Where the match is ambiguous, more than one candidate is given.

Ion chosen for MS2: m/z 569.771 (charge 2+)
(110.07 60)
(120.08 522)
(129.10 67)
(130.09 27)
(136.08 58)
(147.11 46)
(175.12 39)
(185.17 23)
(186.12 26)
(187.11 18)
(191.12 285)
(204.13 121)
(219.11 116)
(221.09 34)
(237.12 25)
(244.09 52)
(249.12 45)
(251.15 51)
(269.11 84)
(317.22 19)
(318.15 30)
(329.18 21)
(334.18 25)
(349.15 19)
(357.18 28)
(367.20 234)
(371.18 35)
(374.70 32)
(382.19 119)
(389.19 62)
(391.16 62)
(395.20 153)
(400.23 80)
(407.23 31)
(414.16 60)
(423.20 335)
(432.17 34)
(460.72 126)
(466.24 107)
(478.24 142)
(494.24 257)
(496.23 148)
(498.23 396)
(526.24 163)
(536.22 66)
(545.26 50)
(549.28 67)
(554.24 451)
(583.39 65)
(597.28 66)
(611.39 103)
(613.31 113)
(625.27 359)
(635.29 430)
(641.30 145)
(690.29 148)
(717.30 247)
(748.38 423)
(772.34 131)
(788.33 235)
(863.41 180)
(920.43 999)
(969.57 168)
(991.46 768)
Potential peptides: {"FAGDLHMYGK": "99%"}
Measured neutral mass: 1137.527 Da; Stretches of unproven order: none
Fragment ions: 110.07 immonium H, 120.08 immonium F, 129.10 y1-H2O, 130.09 y1-NH3, 136.08 immonium Y, 147.11 y1, 186.12 y2-H2O, 187.11 y2-NH3, 191.12 a2, 204.13 y2, 219.11 b2, 221.09 internal YG, 244.09 internal AGD, 251.15 internal LH, 269.11 internal HM, 318.15 y5 2+, 357.18 internal AGDL, 367.20 y3, 374.70 y6 2+, 382.19 internal LHM, 391.16 b4, 423.20 y7-H2O 2+, 432.17 internal HMY, 460.72 y8 2+, 496.23 y9 2+, 498.23 y4, 545.26 internal LHMY, 613.31 a6, 635.29 y5, 641.30 b6, 748.38 y6, 772.34 b7, 863.41 y7, 920.43 y8, 991.46 y9

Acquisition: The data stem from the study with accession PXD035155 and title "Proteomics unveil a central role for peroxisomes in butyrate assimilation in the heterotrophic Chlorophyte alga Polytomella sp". Organism of origin: Polytomella sp. SAG 198.80. Sample details: strain: SAG 198.80; material: cells; medium: HBP medium with butyrate (1 gC/L); time: exponential growth phase. enzyme=trypsin. Which instrument? Q Exactive HF.